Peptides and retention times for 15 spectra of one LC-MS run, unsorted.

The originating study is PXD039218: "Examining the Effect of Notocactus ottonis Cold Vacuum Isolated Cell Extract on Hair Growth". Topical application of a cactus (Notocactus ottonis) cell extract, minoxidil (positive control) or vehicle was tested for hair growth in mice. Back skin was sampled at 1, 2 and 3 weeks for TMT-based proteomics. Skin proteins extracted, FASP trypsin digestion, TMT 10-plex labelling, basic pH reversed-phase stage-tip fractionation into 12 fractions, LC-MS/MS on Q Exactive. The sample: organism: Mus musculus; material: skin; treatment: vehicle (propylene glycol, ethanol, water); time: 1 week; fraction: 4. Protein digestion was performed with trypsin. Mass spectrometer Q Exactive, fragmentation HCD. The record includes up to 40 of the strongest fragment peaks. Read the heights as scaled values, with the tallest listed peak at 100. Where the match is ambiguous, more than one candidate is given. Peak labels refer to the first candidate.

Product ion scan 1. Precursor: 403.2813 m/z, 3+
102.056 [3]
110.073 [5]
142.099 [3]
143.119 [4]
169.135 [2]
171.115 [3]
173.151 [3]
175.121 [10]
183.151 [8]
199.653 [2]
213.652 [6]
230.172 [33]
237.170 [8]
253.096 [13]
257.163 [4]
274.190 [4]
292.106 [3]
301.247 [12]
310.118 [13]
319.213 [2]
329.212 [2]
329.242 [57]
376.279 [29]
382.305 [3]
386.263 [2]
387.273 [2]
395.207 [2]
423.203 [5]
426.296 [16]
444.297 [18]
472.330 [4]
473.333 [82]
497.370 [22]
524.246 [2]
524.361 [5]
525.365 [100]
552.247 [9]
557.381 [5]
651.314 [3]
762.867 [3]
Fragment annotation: b3 at 525.37, y2 at 473.33, b1 at 329.24, whole tag at 230.17, y1 at 376.28, a3 at 497.37, b2 at 426.30, a1 at 301.25, y2(2+) at 237.17
Assignment: (tmt)-VPVPIPK(tmt)
Probability: 0.95
Not ruled out: n/a
Recorded at 58.4 min

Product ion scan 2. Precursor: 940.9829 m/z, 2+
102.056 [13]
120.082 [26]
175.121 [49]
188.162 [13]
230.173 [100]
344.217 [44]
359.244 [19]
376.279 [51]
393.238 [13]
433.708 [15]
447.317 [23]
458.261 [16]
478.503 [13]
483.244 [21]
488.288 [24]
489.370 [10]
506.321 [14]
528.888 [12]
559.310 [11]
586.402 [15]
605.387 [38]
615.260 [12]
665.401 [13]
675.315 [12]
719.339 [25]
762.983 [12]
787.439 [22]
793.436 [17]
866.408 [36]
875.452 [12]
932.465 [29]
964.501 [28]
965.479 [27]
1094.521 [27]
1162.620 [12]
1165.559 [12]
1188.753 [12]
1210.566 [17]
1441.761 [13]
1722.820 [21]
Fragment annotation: whole tag at 230.17, y1 at 175.12, b1 at 344.22, b5 at 866.41, p-NH3(2+) at 932.47, b6 at 965.48, b7 at 1094.52, F immonium at 120.08, b4 at 719.34, y4 at 488.29, y7 at 787.44, y3 at 359.24, b2 at 458.26, E immonium at 102.06, b8 at 1165.56, y10 at 1162.62, b3 at 559.31
Assignment: (tmt)-NNTC(cam)FVEAVEELAR
Probability: 0.99
Not ruled out: n/a
Recorded at 90.7 min

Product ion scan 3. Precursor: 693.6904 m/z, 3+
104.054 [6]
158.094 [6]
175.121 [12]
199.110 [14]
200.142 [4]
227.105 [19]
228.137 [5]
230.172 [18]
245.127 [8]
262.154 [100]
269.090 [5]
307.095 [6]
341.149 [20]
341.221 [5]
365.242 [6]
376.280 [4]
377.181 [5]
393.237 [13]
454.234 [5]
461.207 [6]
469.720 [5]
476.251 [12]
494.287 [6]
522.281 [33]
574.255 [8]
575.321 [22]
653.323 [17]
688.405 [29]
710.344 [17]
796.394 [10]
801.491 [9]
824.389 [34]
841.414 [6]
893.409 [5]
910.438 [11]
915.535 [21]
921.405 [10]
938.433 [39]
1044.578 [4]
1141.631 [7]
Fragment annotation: y2 at 262.15, b6 at 938.43, b5 at 824.39, b2 at 522.28, y6 at 688.41, y5 at 575.32, y8 at 915.54, int(NPE) at 341.15, int(PE) at 227.11, whole tag at 230.17, b4 at 710.34, b3 at 653.32, int(PE-CO) at 199.11, b1 at 393.24, y1 at 175.12, y4 at 476.25, a6 at 910.44, b6-NH3 at 921.41, a5 at 796.39, y7 at 801.49, y2-NH3 at 245.13, y10 at 1141.63, a2 at 494.29, a1 at 365.24, M immonium at 104.05, y1-NH3 at 158.09, y3 at 377.18, int(NLL) at 341.22, int(PENL) at 454.23, int(NL) at 228.14, y9 at 1044.58, int(NL-CO) at 200.14
Assignment: (tmt)-YEMGNNPENLLVVDSR
Probability: 0.99
Not ruled out: n/a
Recorded at 74.0 min

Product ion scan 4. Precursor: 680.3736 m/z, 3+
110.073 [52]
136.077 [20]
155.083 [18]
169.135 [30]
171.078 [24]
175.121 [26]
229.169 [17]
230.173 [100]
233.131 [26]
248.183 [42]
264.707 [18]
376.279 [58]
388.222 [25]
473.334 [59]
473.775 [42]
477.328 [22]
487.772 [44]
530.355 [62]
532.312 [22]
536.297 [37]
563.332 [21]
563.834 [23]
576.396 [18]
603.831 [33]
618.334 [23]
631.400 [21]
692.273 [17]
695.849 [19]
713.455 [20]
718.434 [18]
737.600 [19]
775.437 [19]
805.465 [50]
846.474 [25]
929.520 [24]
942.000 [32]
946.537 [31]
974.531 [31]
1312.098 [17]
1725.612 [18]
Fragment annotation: whole tag at 230.17, y3 at 530.36, y2 at 473.33, y1 at 376.28, y6 at 805.47, b6(2+) at 487.77, b7(2+) at 536.30, b6 at 974.53, a6 at 946.54, b4(2+) at 388.22, b5 at 846.47, b2-NH3 at 532.31, y4 at 631.40, Y immonium at 136.08, b10-H2O(2+) at 695.85, b4 at 775.44, int(GP) at 155.08, y5 at 718.43
Assignment: (tmt)-YRPEAQPYSSTGPK(tmt)
Probability: 0.90
Not ruled out: n/a
Recorded at 27.2 min

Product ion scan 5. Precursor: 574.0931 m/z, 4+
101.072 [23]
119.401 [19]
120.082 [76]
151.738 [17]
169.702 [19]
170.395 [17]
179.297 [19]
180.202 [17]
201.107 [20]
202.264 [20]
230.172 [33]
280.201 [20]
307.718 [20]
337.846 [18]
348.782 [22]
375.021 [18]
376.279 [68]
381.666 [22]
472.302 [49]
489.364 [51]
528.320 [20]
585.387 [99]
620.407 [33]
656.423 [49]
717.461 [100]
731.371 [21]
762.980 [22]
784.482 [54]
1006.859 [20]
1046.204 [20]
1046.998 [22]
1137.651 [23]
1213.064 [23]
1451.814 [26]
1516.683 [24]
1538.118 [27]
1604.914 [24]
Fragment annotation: y4 at 717.46, b3 at 585.39, F immonium at 120.08, y1 at 376.28, b5 at 784.48, y2 at 489.36, b2 at 472.30, b4 at 656.42, whole tag at 230.17, y3 at 620.41, Q immonium at 101.07
Assignment: (tmt)-ELLAQFSSGSLTLPMLK(tmt)
Probability: 0.99
Not ruled out: n/a
Recorded at 113.4 min

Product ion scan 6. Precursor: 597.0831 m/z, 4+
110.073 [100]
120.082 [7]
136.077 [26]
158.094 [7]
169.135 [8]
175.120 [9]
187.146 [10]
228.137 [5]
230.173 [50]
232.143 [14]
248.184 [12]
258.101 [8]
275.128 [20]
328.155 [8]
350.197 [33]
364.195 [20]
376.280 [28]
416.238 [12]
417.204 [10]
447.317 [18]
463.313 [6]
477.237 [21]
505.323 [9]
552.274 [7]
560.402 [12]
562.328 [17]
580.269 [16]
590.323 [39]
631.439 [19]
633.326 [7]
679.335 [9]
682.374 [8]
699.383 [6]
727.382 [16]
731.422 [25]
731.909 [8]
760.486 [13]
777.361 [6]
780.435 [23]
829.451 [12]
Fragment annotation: H immonium at 110.07, whole tag at 230.17, b3 at 590.32, y1 at 376.28, y4 at 731.42, y9(2+) at 780.44, b2 at 477.24, b4(2+) at 364.20, a3 at 562.33, b4 at 727.38, int(PVC(cam)K(tmt)D) at 829.45, y2 at 505.32, y8(2+) at 731.91, y7(2+) at 682.37, int(C(cam)K(tmt)D) at 633.33, a4 at 699.38
Assignment: (tmt)-SC(cam)LHVPVC(cam)K(tmt)DPEEK(tmt)
Probability: 0.99
Not ruled out: n/a
Recorded at 34.9 min

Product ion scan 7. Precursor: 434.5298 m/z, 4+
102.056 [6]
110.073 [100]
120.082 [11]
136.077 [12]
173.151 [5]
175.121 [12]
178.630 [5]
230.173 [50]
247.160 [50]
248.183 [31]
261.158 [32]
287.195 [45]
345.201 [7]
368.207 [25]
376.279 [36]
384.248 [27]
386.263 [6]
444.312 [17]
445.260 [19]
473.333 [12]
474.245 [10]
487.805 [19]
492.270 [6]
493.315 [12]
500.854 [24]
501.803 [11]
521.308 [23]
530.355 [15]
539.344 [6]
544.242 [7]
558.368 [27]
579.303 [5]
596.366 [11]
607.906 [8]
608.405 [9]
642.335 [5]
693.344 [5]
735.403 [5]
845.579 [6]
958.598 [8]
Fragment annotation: H immonium at 110.07, whole tag at 230.17, b1 at 287.20, y1 at 376.28, b3(2+) at 261.16, y6(2+) at 558.37, b2 at 384.25, b5(2+) at 368.21, y5(2+) at 500.85, b3 at 521.31, y4(2+) at 444.31, y3 at 530.36, a3 at 493.32, y2 at 473.33, y7(2+) isotope at 608.41, y7(2+) at 607.91, b5 at 735.40
Assignment: (tmt)-GPHVDLK(tmt)GPK(tmt)
Probability: 0.99
Not ruled out: n/a
Recorded at 28.0 min

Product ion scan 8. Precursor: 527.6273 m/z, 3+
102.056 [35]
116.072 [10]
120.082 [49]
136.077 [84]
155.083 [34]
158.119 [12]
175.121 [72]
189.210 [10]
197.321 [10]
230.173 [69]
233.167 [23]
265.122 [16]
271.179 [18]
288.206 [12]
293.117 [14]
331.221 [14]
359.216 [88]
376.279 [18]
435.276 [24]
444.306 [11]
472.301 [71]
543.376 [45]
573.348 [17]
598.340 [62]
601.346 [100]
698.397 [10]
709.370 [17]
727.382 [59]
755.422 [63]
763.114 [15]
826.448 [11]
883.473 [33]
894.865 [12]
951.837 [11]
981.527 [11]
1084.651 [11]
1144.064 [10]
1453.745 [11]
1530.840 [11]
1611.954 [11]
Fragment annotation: b3 at 601.35, b1 at 359.22, Y immonium at 136.08, y1 at 175.12, b2 at 472.30, whole tag at 230.17, b5 at 755.42, y4 at 598.34, y5 at 727.38, F immonium at 120.08, E immonium at 102.06, int(PG) at 155.08, y7 at 883.47, y3 at 435.28, y2-NH3 at 271.18, y5-H2O at 709.37, a3 at 573.35, int(EY-CO) at 265.12, int(EY) at 293.12, a1 at 331.22, y2 at 288.21, y6 at 826.45, a2 at 444.31, b4 at 698.40
Assignment: (tmt)-ELEPGVEYFIR
Probability: 0.99
Not ruled out: n/a
Recorded at 79.0 min

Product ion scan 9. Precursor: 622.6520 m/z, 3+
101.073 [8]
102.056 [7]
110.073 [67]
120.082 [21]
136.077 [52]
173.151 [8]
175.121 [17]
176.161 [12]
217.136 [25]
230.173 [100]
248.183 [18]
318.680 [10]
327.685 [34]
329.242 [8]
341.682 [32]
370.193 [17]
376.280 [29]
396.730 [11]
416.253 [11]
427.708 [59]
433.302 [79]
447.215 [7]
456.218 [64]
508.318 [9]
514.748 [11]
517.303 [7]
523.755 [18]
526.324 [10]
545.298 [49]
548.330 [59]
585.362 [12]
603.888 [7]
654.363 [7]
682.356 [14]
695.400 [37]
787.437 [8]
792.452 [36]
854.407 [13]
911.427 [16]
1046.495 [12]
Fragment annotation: whole tag at 230.17, y2 at 433.30, H immonium at 110.07, b6(2+) at 456.22, y3 at 548.33, b5(2+) at 427.71, Y immonium at 136.08, b2 at 545.30, y4 at 695.40, y5 at 792.45, b3(2+) at 341.68, y1 at 376.28, F immonium at 120.08, b4(2+) at 370.19, b6 at 911.43, b3 at 682.36, b5 at 854.41, b1 at 416.25, y5(2+) at 396.73, a3 at 654.36, E immonium at 102.06, a2 at 517.30, b6-H2O(2+) at 447.22
Assignment: (tmt)-WEHGDGYPFDGK(tmt)
Probability: 0.99
Not ruled out: n/a
Recorded at 51.3 min

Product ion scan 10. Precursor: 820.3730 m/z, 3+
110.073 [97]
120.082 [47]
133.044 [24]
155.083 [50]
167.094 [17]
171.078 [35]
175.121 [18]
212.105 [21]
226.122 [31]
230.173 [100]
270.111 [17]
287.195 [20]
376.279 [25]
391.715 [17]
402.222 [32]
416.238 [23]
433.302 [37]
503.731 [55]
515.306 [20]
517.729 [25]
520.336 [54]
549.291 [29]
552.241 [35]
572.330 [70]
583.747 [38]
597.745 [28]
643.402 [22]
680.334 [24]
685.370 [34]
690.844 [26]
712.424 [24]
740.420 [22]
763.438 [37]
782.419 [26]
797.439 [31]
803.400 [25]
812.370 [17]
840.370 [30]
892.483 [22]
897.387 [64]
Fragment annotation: whole tag at 230.17, H immonium at 110.07, b6 at 897.39, y3 at 520.34, F immonium at 120.08, y5 at 763.44, y2 at 433.30, b2 at 402.22, b5 at 840.37, b3 at 549.29, b8(2+) at 597.75, b7(2+) at 517.73, y1 at 376.28, C(cam) immonium at 133.04, b4 at 680.33, y6 at 892.48, b1 at 287.20, a5 at 812.37
Assignment: (tmt)-GDFMC(cam)GHC(cam)VC(cam)NEGWSGK(tmt)
Probability: 0.99
Not ruled out: n/a
Recorded at 49.0 min

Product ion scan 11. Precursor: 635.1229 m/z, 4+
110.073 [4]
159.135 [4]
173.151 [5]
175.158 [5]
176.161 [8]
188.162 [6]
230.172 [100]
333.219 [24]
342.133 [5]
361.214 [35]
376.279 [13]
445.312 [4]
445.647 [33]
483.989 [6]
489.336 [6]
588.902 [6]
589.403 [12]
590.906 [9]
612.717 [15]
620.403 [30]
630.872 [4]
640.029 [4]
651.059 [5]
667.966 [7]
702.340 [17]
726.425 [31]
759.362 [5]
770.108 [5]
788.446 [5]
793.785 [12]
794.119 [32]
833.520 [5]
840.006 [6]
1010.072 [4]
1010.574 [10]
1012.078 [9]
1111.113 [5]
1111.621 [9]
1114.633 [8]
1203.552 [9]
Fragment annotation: whole tag at 230.17, b1 at 361.21, y5(3+) at 445.65, y13(3+) at 726.43, y3 at 620.40, a1 at 333.22, b4 at 702.34, y10(3+) at 612.72, y1 at 376.28, b9 at 1203.55, y5(2+) at 667.97, y4(2+) at 489.34, y6(3+) at 483.99, b5 at 759.36, int(PED) at 342.13, y11(3+) at 651.06, y8(2+) at 833.52, b11(3+) at 640.03, p-NH3(4+) at 630.87
Assignment: (tmt)-MPEDGLSEDK(tmt)K(tmt)PFK(tmt)
Probability: 0.99
Not ruled out: n/a
Recorded at 48.0 min

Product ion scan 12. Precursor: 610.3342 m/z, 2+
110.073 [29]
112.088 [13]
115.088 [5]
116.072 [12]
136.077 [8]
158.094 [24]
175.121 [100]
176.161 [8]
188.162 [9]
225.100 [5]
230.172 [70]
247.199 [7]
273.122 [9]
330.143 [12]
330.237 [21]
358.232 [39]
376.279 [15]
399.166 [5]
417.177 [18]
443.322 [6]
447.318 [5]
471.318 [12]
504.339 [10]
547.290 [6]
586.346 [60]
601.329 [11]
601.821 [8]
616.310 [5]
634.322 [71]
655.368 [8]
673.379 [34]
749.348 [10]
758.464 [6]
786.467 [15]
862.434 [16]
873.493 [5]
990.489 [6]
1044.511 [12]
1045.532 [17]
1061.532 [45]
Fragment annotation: y1 at 175.12, y6 at 634.32, whole tag at 230.17, b3 at 586.35, b1 at 358.23, b4 at 673.38, y1-NH3 at 158.09, a1 at 330.24, y4-NH3 at 417.18, y8 at 862.43, b5 at 786.47, R-NH3 immonium at 112.09, b2 at 471.32, y3-NH3 at 330.14, p-H2O(2+) at 601.33, y7 at 749.35, y2-NH3 at 273.12, p-NH3(2+) at 601.82, b4-H2O at 655.37, y5 at 547.29, a2 at 443.32, a5 at 758.46, b6 at 873.49, y6-H2O at 616.31
Assignment: (tmt)-QLDSLSGDR
Probability: 0.99
Not ruled out: n/a
Recorded at 33.2 min

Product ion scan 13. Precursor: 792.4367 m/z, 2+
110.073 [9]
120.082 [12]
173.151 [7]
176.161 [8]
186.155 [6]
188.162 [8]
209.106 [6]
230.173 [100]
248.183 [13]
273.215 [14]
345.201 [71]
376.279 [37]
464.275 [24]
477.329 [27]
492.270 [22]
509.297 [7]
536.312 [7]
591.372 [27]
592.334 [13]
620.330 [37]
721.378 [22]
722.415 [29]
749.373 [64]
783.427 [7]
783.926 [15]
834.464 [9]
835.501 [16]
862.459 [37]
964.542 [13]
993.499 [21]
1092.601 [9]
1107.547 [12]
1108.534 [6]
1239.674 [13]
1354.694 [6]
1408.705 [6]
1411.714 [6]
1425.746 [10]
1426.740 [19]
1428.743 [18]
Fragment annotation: whole tag at 230.17, b1 at 345.20, b4 at 749.37, y1 at 376.28, b5 at 862.46, b3 at 620.33, y4 at 722.42, y3 at 591.37, y2 at 477.33, a2 at 464.28, b2 at 492.27, a4 at 721.38, b6 at 993.50, y5 at 835.50, p-NH3(2+) at 783.93, a3 at 592.33, y8 at 1239.67, y6 at 964.54, F immonium at 120.08, b7 at 1107.55, y7 at 1092.60, a5 at 834.46, p-H2O(2+) at 783.43
Assignment: (tmt)-DFQELMNTK(tmt)
Probability: 0.99
Not ruled out: n/a
Recorded at 68.9 min

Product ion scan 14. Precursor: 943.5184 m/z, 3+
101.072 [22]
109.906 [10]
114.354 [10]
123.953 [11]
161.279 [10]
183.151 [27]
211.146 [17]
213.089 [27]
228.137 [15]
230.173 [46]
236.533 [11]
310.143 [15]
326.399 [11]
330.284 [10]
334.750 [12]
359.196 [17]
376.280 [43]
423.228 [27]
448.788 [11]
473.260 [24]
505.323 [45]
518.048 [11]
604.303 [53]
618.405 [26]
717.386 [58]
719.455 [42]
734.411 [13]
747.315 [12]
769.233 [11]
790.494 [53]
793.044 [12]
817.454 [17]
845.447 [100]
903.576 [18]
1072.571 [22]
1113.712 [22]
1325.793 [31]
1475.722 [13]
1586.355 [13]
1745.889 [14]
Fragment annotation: b5 at 845.45, b4 at 717.39, y5 at 790.49, b3 at 604.30, whole tag at 230.17, y2 at 505.32, y1 at 376.28, y4 at 719.46, y10 at 1325.79, int(PD) at 213.09, int(PL-CO) at 183.15, int(PDPL) at 423.23, y3 at 618.41, b2 at 473.26, b7 at 1072.57, y8 at 1113.71, Q immonium at 101.07, y6 at 903.58, int(PL) at 211.15, a5 at 817.45, int(PDP) at 310.14, int(QV) at 228.14
Assignment: (tmt)-DQMLQVQNSTEPDPLLATLEK(tmt)
Probability: 0.99
Not ruled out: n/a
Recorded at 95.3 min

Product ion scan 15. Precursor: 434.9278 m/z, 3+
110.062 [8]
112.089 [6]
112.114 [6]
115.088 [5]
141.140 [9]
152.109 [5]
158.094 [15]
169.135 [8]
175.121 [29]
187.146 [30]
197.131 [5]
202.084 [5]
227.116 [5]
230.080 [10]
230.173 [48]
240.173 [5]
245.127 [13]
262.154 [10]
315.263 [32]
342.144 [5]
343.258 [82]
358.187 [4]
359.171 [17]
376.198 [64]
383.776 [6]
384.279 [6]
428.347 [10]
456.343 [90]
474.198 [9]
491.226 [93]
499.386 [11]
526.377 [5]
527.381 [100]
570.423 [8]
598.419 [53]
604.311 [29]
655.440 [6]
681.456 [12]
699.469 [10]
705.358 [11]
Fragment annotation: b3 at 527.38, y4 at 491.23, b2 at 456.34, b1 at 343.26, y3 at 376.20, b4 at 598.42, whole tag at 230.17, a1 at 315.26, y1 at 175.12, y5 at 604.31, y3-NH3 at 359.17, y1-NH3 at 158.09, y2-NH3 at 245.13, b5-H2O at 681.46, y6 at 705.36, a3 at 499.39, y2 at 262.15, b5 at 699.47, int(DN) at 230.08, a2 at 428.35, y4-NH3 at 474.20, a4 at 570.42, R-NH3 immonium at 112.09, int(NS) at 202.08, y3-H2O at 358.19
Assignment: (tmt)-ILAATIDNSR
Probability: 0.99
Not ruled out: n/a
Recorded at 51.8 min